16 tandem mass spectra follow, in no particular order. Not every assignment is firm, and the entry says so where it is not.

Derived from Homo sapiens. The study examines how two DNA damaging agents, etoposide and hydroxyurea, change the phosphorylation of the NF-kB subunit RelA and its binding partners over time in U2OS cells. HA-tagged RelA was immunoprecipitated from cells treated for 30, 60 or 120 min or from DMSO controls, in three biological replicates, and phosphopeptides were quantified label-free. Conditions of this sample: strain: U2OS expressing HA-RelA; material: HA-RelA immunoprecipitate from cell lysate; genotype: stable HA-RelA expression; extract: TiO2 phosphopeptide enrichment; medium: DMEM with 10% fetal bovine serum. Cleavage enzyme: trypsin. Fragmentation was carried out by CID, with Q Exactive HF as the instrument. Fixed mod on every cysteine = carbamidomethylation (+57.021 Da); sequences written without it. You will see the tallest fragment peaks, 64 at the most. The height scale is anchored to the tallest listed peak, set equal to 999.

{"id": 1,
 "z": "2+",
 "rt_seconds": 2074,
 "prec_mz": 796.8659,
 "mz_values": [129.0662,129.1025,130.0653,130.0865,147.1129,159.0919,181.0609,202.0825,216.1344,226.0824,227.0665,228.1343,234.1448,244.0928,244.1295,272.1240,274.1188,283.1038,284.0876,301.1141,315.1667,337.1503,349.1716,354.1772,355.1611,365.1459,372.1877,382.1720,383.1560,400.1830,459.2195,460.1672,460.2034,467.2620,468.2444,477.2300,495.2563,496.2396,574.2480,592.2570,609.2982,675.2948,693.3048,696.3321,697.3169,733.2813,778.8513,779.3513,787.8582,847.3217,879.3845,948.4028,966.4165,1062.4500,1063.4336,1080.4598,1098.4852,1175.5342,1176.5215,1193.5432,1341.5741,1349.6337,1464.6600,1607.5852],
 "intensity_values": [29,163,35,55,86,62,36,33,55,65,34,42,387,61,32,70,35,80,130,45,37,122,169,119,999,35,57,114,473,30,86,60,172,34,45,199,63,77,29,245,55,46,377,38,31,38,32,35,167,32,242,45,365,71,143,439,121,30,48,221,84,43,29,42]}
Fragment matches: 147.1129 is y1 +K, 1349.6337 is y11, 1464.6600 is y12 +D, 244.0928 is b2 +QD, 372.1877 is b3 +K, 459.2195 is b4 +S, 129.1025 is y1-H2O, 130.0865 is y1-NH3, 226.0824 is b2-H2O, 227.0665 is b2-NH3, 354.1772 is b3-H2O, 355.1611 is b3-NH3, 787.8582 is parent-H2O 2+, 159.0919 is immonium W
Best hit: QDKSS(ph)FGIMVSWK
How sure: 0.15
Also possible: QDSKS(ph)FGIMVSWK (prob. 0.15); QDSKS(ph)FGIMVWSK (prob. 0.10)

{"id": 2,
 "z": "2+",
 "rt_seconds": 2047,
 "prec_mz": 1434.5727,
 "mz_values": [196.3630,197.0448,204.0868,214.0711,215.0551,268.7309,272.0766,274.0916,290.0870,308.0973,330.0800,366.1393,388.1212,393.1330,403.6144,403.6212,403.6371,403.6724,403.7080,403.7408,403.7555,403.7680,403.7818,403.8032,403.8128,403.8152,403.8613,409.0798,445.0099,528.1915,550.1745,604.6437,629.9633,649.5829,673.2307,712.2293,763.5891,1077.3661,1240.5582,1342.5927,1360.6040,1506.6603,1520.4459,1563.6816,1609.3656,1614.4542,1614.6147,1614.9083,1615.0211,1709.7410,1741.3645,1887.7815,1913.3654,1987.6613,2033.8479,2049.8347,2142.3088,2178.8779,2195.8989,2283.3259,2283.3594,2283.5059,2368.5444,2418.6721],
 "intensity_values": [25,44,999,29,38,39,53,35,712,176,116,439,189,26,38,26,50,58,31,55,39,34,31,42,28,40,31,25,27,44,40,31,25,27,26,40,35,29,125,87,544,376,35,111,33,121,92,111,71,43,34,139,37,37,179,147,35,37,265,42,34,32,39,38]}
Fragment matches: -
Best hit: unidentified

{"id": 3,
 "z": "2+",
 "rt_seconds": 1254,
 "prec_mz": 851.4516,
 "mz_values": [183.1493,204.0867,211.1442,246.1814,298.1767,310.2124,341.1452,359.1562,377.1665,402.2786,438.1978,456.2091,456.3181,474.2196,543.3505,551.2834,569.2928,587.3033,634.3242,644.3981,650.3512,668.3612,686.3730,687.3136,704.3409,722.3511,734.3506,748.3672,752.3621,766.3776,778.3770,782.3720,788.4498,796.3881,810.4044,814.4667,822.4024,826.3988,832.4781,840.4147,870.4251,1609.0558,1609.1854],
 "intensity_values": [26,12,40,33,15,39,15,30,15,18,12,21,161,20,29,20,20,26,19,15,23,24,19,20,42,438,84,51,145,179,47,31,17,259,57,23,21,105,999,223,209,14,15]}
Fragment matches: -
Best hit: no peptide assigned

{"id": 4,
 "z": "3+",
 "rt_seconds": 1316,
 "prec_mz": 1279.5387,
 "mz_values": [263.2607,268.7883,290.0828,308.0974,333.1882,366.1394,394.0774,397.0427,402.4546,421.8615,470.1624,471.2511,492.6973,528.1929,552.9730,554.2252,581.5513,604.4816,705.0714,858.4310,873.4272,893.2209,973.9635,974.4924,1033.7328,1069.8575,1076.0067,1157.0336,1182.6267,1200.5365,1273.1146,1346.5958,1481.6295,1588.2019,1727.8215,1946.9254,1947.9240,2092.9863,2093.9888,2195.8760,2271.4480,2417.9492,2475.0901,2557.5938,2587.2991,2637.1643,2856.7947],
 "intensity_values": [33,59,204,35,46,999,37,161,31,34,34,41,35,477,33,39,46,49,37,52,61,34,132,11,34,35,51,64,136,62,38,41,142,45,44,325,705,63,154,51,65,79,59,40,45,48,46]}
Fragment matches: -
Best hit: unassigned

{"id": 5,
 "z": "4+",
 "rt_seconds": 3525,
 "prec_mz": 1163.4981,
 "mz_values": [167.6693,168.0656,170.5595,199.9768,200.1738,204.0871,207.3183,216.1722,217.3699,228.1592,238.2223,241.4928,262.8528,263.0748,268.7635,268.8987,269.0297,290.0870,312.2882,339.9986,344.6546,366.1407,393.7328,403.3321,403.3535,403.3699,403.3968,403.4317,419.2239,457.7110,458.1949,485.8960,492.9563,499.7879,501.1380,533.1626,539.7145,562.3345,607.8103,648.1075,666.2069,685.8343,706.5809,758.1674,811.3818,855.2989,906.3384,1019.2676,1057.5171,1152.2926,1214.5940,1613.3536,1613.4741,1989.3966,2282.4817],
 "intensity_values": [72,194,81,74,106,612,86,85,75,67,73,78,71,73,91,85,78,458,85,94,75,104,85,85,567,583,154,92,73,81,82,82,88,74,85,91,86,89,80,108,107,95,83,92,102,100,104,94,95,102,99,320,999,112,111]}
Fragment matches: -
Best hit: unidentified

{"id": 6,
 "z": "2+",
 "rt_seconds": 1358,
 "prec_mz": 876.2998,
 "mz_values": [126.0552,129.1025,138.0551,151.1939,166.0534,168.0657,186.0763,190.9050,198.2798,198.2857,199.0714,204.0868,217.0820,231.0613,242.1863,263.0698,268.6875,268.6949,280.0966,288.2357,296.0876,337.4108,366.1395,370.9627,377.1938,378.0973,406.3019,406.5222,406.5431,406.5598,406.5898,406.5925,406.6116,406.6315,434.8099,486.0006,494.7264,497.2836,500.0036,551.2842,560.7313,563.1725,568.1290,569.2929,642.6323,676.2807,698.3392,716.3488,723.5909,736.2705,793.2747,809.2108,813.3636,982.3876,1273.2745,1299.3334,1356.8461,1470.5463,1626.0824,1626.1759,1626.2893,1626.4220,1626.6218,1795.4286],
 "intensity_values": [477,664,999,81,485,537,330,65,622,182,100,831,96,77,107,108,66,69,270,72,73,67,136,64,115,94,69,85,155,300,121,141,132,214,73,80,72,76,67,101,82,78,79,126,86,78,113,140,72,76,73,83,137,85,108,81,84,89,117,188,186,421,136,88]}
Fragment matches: 166.0534 is y1 +M(ox), 280.0966 is y2 +N, 217.0820 is b2 +ES, 716.3488 is b6, 263.0698 is y2-NH3, 378.0973 is y3-NH3, 199.0714 is b2-H2O, 569.2929 is b5-H2O, 698.3392 is b6-H2O, 813.3636 is b7-H2O
Best hit: ESLKEEDES(ph)DDDNM(ox)
How sure: 0.80

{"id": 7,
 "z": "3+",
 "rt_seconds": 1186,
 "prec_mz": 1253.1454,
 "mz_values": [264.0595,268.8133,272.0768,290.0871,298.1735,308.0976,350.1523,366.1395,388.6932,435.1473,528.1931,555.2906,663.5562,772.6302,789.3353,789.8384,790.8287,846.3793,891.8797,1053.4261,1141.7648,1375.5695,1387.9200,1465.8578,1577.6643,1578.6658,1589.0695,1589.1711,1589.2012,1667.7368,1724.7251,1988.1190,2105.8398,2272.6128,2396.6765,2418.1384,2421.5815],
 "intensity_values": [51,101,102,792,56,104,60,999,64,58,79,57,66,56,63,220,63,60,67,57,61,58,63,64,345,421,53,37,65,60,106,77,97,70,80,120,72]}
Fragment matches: -
Best hit: no peptide assigned

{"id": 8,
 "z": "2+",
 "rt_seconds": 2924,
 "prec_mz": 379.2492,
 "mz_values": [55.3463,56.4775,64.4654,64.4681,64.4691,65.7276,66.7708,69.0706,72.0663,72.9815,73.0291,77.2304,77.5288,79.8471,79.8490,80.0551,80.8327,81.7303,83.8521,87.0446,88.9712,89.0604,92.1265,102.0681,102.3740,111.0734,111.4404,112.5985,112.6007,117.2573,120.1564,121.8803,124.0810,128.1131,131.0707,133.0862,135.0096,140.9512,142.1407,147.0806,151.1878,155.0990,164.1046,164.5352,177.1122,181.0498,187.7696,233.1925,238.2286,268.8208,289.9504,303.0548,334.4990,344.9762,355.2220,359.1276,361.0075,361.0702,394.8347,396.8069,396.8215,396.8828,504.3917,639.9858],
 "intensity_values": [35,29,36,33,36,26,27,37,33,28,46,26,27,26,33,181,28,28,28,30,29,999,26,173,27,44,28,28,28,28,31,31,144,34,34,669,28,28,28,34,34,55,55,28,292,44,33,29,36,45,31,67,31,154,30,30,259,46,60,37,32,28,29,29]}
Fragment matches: -
Best hit: none found

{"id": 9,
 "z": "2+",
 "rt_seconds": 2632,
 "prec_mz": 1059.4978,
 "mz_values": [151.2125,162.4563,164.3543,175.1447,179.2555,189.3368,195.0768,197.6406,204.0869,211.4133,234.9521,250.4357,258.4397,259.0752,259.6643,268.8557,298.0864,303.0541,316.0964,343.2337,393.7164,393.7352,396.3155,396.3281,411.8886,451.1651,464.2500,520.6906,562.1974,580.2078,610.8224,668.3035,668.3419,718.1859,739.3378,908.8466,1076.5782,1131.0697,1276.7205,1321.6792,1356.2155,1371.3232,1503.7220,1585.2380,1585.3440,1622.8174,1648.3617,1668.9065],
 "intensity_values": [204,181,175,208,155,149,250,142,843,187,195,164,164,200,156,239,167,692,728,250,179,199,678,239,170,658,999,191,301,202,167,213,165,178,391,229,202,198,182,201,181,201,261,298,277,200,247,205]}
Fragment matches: 343.2337 is y3 +PVK, 668.3035 is y6 +ASS(ph), 739.3378 is y7 +A, 1321.6792 is y12, 1622.8174 is y15 +TEA, 259.0752 is b2-NH3, 316.0964 is b3-NH3, 580.2078 is b5-NH3, 1503.7220 is b14-H2O
Best hit: QM(ox)GYTEAIEVIQAASS(ph)PVK
How sure: 0.80
Also possible: QM(ox)GYTEAIEVIQAAS(ph)SPVK (prob. 0.05)
Protein match: Nuclear factor NF-kappa-B p105 subunit (NFKB1, P19838)

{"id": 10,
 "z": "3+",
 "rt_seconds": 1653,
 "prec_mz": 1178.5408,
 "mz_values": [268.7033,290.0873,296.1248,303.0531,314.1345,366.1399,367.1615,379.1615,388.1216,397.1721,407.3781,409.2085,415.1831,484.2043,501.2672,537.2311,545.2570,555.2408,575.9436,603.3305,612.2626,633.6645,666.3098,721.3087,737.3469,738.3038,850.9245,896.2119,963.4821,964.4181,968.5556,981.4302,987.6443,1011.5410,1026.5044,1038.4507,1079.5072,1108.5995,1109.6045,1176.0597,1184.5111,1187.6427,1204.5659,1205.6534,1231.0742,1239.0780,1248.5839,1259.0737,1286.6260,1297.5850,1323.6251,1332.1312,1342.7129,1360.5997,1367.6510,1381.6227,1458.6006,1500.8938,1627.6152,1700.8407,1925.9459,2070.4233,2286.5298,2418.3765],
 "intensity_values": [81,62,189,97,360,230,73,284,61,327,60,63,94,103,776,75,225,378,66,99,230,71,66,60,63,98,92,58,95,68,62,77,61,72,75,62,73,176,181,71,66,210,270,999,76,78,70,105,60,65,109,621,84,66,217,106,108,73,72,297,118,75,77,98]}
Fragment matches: 501.2672 is y4, 1011.5410 is y9, 1108.5995 is y10 +P, 1205.6534 is y11 +P, 603.3305 is y11 2+, 1342.7129 is y12 +H, 1700.8407 is y15 +PCT, 850.9245 is y15 2+, 1925.9459 is y17 +PQ, 963.4821 is y17 2+, 1187.6427 is y11-H2O, 1026.5044 is y19-H3PO4 2+, 1176.0597 is y22-H3PO4 2+, 1204.5659 is y23-H3PO4 2+, 1332.1312 is y26-H3PO4 2+, 1367.6510 is y27-H3PO4 2+, 409.2085 is b4-H2O, 296.1248 is PES-H2O internal, 314.1345 is PES internal, 415.1831 is PEST internal, 484.2043 is EPQE internal, 721.3087 is PQPCTH internal, 1109.6045 is y10 isotope
Best hit: SLPESTSAPASGPSDGS(ph)PQPCTHPPGPVKEPQEK
How sure: 0.85
Share of listed intensity explained: 55%; Protein match: NF-kappa-B inhibitor epsilon (NFKBIE, O00221); Order taken from the database: S1-S17, P18-Q19, P20-T22, G26-E30, P31-K34

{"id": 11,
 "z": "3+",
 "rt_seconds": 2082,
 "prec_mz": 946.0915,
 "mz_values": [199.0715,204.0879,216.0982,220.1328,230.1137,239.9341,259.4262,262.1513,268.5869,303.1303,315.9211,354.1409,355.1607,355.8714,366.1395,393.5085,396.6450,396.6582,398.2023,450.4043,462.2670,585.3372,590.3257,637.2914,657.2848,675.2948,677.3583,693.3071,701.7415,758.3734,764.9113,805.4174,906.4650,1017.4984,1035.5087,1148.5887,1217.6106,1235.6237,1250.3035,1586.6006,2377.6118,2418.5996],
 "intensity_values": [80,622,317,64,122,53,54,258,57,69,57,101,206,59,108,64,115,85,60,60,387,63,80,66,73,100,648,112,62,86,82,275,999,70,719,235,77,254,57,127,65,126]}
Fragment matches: 262.1513 is y2 +SR, 462.2670 is y4 +SL, 590.3257 is y5 +Q, 677.3583 is y6 +S, 805.4174 is y7 +Q, 906.4650 is y8 +T, 1035.5087 is y9 +E, 1148.5887 is y10 +L, 1235.6237 is y11 +S, 216.0982 is b2 +SQ, 303.1303 is b3 +S, 675.2948 is b7, 1017.4984 is y9-H2O, 1217.6106 is y11-H2O, 758.3734 is y14-H3PO4 2+, 199.0715 is b2-NH3, 657.2848 is b7-H2O, 230.1137 is TQ internal
Best hit: SQSSEGVSSLSSSPS(ph)NSLETQSQSLSR
How sure: 0.35
Also possible: SQSSEGVSSLSSS(ph)PSNSLETQSQSLSR (prob. 0.30); SQSSEGVSSLSS(ph)SPSNSLETQSQSLSR (prob. 0.10); SQSSEGVSSLS(ph)SSPSNSLETQSQSLSR (prob. 0.05)
Protein match: Ubiquitin conjugation factor E4 B (UBE4B, O95155)

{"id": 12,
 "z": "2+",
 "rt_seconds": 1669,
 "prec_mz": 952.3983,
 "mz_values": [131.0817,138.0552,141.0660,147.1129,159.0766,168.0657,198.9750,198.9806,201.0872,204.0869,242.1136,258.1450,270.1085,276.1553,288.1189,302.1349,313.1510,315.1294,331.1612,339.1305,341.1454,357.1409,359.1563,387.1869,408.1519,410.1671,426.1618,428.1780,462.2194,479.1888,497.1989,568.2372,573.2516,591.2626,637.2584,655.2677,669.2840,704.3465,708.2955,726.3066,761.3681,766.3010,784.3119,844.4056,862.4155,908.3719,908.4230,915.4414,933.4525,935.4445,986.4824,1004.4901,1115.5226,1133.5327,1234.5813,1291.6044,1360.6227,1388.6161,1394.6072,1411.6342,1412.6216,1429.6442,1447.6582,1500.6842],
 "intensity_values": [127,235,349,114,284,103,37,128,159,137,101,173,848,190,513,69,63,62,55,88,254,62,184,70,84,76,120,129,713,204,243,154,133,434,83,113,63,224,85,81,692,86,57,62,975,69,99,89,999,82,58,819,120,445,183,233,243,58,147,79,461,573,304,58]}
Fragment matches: 147.1129 is y1 +K, 276.1553 is y2 +E, 462.2194 is y4 +GE, 591.2626 is y5 +E, 704.3465 is y6 +L, 761.3681 is y7 +G, 862.4155 is y8 +T, 933.4525 is y9 +A, 1004.4901 is y10 +A, 1133.5327 is y11 +E, 1234.5813 is y12 +T, 1291.6044 is y13 +G, 159.0766 is b2 +GT, 288.1189 is b3 +E, 359.1563 is b4 +A, 258.1450 is y2-H2O, 387.1869 is y3-H2O, 573.2516 is y5-H2O, 844.4056 is y8-H2O, 915.4414 is y9-H2O, 986.4824 is y10-H2O, 1115.5226 is y11-H2O, 1360.6227 is y14-H3PO4, 1447.6582 is y15-H3PO4, 141.0660 is b2-H2O, 270.1085 is b3-H2O, 341.1454 is b4-H2O, 428.1780 is b5-H2O, 131.0817 is a2, 331.1612 is a4, 201.0872 is EA internal, 302.1349 is TEA internal
Best hit: GTEASS(ph)GTEAATGLEGEEK
How sure: 0.65
Also possible: GTEAS(ph)SGTEAATGLEGEEK (prob. 0.30)
Protein match: pre-rRNA 2'-O-ribose RNA methyltransferase FTSJ3 (FTSJ3, Q8IY81)

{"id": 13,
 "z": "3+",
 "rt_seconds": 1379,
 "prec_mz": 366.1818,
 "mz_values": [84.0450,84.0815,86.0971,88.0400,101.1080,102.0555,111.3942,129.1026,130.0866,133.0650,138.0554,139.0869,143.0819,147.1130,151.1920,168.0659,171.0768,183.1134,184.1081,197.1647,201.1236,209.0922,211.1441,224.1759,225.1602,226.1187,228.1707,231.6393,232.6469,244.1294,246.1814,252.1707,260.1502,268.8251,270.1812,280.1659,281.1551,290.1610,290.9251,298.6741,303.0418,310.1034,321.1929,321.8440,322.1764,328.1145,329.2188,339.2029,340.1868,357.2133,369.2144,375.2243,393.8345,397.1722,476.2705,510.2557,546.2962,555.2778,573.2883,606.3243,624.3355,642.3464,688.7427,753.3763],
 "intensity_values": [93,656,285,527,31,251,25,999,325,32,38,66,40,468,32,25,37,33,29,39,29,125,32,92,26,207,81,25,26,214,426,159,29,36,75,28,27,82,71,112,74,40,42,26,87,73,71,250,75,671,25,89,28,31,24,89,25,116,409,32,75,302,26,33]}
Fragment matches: 147.1130 is y1 +K, 246.1814 is y2 +V, 375.2243 is y3 +E, 476.2705 is y4 +T, 244.1294 is b2 +DK, 357.2133 is b3 +L, 129.1026 is y1-H2O, 130.0866 is y1-NH3, 228.1707 is y2-H2O, 642.3464 is y6-H3PO4, 226.1187 is b2-H2O, 339.2029 is b3-H2O, 340.1868 is b3-NH3, 624.3355 is b6-H3PO4, 753.3763 is b7-H3PO4, 88.0400 is a1, 329.2188 is a3, 211.1441 is LP internal, 84.0450 is immonium E-H2O, 84.0815 is immonium K-NH3, 86.0971 is immonium L/I, 101.1080 is immonium K, 102.0555 is immonium E
Best hit: DKLPS(ph)TEVK
How sure: 0.95
Share of listed intensity explained: 72%; Protein match: Isoform 4 of Nuclear factor NF-kappa-B p100 subunit (NFKB2, Q00653-4); Order taken from the database: D1-K2, P4-S5

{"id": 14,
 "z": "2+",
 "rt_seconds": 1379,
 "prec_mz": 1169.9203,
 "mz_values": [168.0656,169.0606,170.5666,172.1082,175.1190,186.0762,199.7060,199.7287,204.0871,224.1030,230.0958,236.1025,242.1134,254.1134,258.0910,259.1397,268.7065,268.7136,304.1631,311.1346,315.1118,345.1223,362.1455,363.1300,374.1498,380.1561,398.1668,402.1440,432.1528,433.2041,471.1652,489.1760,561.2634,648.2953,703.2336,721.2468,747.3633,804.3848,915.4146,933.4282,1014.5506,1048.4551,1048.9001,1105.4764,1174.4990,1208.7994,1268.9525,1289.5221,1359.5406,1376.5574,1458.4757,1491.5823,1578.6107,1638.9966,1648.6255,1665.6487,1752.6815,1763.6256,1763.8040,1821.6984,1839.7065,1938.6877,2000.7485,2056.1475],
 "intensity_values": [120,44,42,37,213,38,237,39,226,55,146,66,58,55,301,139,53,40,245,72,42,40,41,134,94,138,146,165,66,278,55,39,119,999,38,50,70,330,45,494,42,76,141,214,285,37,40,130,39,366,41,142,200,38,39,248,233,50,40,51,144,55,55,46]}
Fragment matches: 175.1190 is y1 +R, 304.1631 is y2 +E, 433.2041 is y3 +E, 561.2634 is y4 +Q, 648.2953 is y5 +S, 747.3633 is y6 +V, 804.3848 is y7 +G, 933.4282 is y8 +E, 1048.4551 is y9 +D, 1105.4764 is y10 +G, 1763.6256 is y16, 242.1134 is b3 +SGP, 402.1440 is b4 +C, 489.1760 is b5 +S, 915.4146 is y8-H2O, 1174.4990 is y11-H3PO4, 1289.5221 is y12-H3PO4, 1376.5574 is y13-H3PO4, 1491.5823 is y14-H3PO4, 1578.6107 is y15-H3PO4, 1665.6487 is y16-H3PO4, 1752.6815 is y17-H3PO4, 1839.7065 is y18-H3PO4, 1048.9001 is y20-H3PO4 2+, 224.1030 is b3-H2O, 471.1652 is b5-H2O, 374.1498 is a4, 230.0958 is PC-CO internal, 258.0910 is PC internal, 315.1118 is GPC internal, 345.1223 is PCS internal, 432.1528 is PCSS internal
Best hit: SGPCSSSSDSDS(ph)GDEGVSQEER
How sure: 0.98
Share of listed intensity explained: 73%; Protein match: Isoform 2 of NF-kappa-B inhibitor beta (NFKBIB, Q15653-2); Order taken from the database: S1-P3, S7-S12

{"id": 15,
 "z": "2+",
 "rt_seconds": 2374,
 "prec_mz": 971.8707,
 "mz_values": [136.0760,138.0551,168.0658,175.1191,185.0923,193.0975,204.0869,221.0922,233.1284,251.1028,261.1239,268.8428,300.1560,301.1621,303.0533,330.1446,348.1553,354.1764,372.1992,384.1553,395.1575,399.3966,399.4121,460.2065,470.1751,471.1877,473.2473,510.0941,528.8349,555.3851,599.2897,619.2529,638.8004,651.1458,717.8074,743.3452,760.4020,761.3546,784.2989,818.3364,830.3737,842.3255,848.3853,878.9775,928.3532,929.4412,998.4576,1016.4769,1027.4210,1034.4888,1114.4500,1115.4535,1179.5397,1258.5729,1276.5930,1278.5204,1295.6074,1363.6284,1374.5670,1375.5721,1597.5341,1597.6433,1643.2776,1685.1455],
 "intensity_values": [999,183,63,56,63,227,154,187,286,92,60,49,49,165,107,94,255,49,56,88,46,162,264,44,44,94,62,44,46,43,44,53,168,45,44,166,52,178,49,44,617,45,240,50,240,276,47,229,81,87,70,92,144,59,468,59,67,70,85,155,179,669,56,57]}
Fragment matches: 175.1191 is y1 +R, 470.1751 is y4 +AGS(ph), 221.0922 is b2 +GY, 384.1553 is b3 +Y, 471.1877 is b4 +S, 818.3364 is b7 +PYS, 301.1621 is y3-H3PO4, 372.1992 is y4-H3PO4, 473.2473 is y5-H3PO4, 784.2989 is y8-H2O, 761.3546 is y9-H3PO4, 928.3532 is y10-H3PO4, 1027.4210 is y11-H3PO4, 1114.4500 is y12-H3PO4, 1374.5670 is y14-H3PO4, 1375.5721 is b14-H3PO4, 193.0975 is a2, 330.1446 is YSP-H2O internal, 348.1553 is YSP internal, 136.0760 is immonium Y, 1115.4535 is y12-H3PO4 isotope
Best hit: GYYSPYSVS(ph)GSGSTAGS(ph)R
How sure: 0.85
Also possible: GYYSPYS(ph)VSGSGSTAGS(ph)R (prob. 0.05)
Share of listed intensity explained: 36%; Protein match: Plectin (PLEC, Q15149); Order taken from the database: G1-Y2, P5-S7, V8-T14, A15-S17

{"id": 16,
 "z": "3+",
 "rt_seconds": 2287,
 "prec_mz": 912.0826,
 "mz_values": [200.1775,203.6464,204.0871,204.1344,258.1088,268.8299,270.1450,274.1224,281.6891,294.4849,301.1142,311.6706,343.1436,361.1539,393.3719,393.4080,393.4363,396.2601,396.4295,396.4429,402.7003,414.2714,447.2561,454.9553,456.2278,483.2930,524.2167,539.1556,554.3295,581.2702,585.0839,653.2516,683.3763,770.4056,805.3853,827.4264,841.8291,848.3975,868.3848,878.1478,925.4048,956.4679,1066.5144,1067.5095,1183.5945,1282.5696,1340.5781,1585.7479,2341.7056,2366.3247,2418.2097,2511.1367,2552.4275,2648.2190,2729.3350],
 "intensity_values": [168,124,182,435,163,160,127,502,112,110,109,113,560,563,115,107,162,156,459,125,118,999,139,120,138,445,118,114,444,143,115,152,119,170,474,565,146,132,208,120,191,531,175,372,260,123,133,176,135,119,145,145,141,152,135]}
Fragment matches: 204.1344 is y2 +GK, 414.2714 is y4 +PI, 581.2702 is y5 +S(ph), 868.3848 is y8 +SEA, 925.4048 is y9 +G, 274.1224 is b2 +IC, 361.1539 is b3 +S, 1340.5781 is b12, 396.2601 is y4-H2O, 483.2930 is y5-H3PO4, 554.3295 is y6-H3PO4, 683.3763 is y7-H3PO4, 770.4056 is y8-H3PO4, 827.4264 is y9-H3PO4, 956.4679 is y10-H3PO4, 1183.5945 is y12-H3PO4, 343.1436 is b3-H2O, 456.2278 is b4-H2O, 848.3975 is b7-H2O, 258.1088 is QE internal, 301.1142 is GEN internal, 524.2167 is CSIY internal
Best hit: ICSIYTQSGENSLVQEGSEAS(ph)PIGK
How sure: 0.99
Share of listed intensity explained: 57%; Protein match: Ribosomal biogenesis protein LAS1L (LAS1L, Q9Y4W2); Order taken from the database: I1-C2, I4-S12, L13-E16, S18-A20, P22-I23, G24-K25